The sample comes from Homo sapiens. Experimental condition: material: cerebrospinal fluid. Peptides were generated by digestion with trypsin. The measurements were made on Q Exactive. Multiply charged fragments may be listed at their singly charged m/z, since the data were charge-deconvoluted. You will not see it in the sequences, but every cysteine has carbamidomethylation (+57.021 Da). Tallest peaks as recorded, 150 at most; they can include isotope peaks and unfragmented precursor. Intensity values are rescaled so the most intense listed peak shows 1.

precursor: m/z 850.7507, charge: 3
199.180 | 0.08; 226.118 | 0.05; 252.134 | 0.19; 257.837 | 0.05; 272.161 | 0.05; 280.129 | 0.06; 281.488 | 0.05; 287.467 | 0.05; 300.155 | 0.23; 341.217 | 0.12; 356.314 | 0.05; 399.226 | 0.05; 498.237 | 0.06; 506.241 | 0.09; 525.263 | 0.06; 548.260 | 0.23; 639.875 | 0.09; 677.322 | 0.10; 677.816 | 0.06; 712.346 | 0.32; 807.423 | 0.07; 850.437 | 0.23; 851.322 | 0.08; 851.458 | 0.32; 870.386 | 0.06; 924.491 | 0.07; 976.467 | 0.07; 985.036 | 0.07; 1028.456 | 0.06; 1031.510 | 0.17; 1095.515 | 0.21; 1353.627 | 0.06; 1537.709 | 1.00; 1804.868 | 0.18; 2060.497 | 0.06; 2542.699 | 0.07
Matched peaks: 1537.709 -> y14 | 300.155 -> internal LDA | 1095.515 -> b20++ | 1804.868 -> y17 | 677.322 -> y12++ | 199.180 -> a2 | 976.467 -> y18++ | 498.237 -> y4 | 1353.627 -> y12 | 1028.456 -> y9
Match: LLQDEFPGIPSPLDAAVECHRGE, probability 90%
Mods: only the fixed ones
Elemental formula: C111H172N30O37S
Intensity explained: 43%
Residues the ladder does not order: L1-E5, P7-I9, P10-S11, P12-D14, A15-C19, R21-E23